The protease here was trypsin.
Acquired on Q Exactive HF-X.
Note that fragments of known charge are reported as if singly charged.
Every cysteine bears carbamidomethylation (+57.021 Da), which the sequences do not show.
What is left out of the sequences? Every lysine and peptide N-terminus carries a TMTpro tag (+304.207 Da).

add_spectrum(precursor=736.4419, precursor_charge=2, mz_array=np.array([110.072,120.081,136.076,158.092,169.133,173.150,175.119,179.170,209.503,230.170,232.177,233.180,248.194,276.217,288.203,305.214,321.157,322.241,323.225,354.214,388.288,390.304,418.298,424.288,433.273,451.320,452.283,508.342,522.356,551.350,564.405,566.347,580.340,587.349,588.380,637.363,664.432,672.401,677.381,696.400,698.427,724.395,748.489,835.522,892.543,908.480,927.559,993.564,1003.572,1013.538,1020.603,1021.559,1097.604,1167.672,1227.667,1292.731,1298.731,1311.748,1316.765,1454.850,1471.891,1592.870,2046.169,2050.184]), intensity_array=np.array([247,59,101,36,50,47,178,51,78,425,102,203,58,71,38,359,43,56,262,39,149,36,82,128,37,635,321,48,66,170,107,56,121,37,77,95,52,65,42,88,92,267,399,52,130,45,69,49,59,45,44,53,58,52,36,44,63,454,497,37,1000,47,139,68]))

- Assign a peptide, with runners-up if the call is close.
  FQGSPSLK
Chance of being right: 99%

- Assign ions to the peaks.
  120.081	immonium F
305.214	cleaved tag
424.288	a1
451.320	y1
452.283	b1
564.405	y2
580.340	b2
637.363	b3
696.400	a4
724.395	b4
748.489	y4
835.522	y5
892.543	y6
908.480	b6
993.564	a7
1020.603	y7
1021.559	b7
1471.891	p

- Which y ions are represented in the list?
  y1, y2, y4, y5, y6 and y7.

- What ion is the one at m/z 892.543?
  m/z 892.543 is labelled y6, which refers to the last 6 residues (GSPSLK), charge 1+.

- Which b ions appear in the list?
  b1, b2, b3, b4, b6 and b7.